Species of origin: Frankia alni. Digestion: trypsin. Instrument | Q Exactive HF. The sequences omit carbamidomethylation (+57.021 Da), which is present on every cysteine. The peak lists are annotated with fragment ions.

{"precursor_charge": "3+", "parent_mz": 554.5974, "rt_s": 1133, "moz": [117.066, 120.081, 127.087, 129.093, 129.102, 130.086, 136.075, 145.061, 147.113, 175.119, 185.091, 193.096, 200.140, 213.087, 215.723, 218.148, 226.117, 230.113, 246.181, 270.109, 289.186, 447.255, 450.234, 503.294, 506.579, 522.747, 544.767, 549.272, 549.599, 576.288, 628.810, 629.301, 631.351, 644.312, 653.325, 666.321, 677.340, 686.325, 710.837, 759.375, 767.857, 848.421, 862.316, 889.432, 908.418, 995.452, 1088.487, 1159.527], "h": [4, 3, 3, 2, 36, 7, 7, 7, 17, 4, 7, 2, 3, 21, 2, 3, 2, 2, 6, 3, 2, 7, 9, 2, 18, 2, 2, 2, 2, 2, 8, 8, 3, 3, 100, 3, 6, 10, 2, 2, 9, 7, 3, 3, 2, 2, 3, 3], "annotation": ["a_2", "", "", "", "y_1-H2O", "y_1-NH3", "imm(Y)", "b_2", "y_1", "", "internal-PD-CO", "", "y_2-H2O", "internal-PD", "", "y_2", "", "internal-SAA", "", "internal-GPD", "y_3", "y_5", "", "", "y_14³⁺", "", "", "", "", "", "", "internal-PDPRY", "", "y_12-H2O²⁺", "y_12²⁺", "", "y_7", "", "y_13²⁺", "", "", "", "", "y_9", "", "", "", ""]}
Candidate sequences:
#1 SGPDPRYPDTESAAAK, probability 99%
PTMs: none; Chemical formula: C70H108N20O27; Bond coverage: 9 of 15; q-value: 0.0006; Source protein: Serine/threonine specific protein phosphatase (pphA, Q0RB14); Species: Frankia alni; Residues the ladder does not order: S1-G2, P5-Y7, P8-D9, T10-E11, S12-A13